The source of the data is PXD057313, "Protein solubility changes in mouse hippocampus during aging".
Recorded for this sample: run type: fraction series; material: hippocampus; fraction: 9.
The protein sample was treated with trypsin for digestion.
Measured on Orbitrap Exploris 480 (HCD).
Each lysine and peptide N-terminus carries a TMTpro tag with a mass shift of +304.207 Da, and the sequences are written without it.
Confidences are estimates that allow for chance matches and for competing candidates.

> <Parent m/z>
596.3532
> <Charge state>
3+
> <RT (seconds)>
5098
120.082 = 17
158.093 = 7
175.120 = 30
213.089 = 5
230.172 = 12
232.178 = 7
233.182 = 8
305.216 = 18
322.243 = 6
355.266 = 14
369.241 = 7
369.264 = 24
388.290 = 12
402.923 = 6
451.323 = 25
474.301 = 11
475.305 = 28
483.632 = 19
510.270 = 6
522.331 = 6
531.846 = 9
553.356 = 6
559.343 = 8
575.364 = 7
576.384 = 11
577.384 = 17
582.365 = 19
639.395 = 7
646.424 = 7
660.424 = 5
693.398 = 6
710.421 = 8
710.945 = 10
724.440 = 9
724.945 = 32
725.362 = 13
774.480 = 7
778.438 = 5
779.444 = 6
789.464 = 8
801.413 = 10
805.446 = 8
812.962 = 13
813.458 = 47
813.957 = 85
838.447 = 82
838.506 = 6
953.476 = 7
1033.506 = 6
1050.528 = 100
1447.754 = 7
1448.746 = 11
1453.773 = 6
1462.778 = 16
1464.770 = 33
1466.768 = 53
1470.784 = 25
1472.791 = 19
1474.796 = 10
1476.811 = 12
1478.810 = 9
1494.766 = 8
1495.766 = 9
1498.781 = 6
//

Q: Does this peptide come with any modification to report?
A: None to report.

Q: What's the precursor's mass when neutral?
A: 1786.038 Da, obtained as 3 × (m/z − 1.00728).

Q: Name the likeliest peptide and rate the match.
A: KPDISQTSFR
How sure: secure
Other candidates: n/a

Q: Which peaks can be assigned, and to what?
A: 120.082 -> imm(F), 158.093 -> y1-NH3, 175.120 -> y1, 305.216 -> whole tag, 369.264 -> b1^2+, 475.305 -> b3^2+, 510.270 -> y4, 531.846 -> b4^2+, 575.364 -> b5^2+, 639.395 -> b6^2+, 725.362 -> y6, 838.447 -> y7, 953.476 -> y8, 1033.506 -> y9-NH3, 1050.528 -> y9

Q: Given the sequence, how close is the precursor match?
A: Theoretical m/z 596.3484; mass error +8.0 ppm.

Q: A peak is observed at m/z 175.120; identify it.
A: The identity of the m/z 175.120 peak is y1: the last residue (R), charge 1+.

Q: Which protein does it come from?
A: RING-type E3 ubiquitin-protein ligase PPIL2 (Ppil2, Q9D787), residues 26 to 35.

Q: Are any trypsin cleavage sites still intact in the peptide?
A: Missed sites: 0.